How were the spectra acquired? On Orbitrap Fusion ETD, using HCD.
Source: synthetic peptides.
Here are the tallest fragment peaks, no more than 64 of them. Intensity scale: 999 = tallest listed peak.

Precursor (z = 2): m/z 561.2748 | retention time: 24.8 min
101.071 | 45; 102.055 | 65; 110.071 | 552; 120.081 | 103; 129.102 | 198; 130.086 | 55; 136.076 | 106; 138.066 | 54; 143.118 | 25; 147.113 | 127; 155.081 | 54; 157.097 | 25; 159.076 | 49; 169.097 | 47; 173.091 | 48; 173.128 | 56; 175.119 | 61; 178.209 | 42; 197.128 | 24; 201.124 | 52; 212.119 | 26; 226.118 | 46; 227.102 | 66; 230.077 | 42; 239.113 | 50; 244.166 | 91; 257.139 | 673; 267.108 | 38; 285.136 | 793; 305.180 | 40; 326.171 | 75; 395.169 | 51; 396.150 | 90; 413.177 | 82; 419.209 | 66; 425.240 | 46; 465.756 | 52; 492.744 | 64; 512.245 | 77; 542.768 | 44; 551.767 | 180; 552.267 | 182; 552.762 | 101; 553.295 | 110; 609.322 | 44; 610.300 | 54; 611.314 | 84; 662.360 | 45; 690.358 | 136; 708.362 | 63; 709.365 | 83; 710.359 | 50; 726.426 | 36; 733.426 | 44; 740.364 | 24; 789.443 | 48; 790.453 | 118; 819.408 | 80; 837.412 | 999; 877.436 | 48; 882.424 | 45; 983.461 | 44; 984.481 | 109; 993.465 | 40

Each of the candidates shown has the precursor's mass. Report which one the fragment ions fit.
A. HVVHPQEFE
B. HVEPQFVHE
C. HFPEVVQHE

Option C.

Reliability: confident
Fragment annotation: b7 837.412 | b2 285.136 | a2 257.139 | imm(H) 110.071 | prec-H2O^2 552.267 | int PEVVQH 690.358 | int PEVVQ 553.295 | y8 984.481 | imm(F) 120.081 | prec-NH3^2 552.762 | y3-NH3 396.150 | y5 611.314 | b6 709.365 | y3 413.177 | b7-H2O 819.408 | y4 512.245 | int PEV 326.171 | int PE 227.102 | b7^2 419.209 | imm(E) 102.055 | y8^2 492.744 | b5 610.300 | y3-H2O 395.169 | b6 13C 710.359 | int PEVV 425.240 | imm(Q) 101.071 | y2-H2O 267.108 | y6 740.364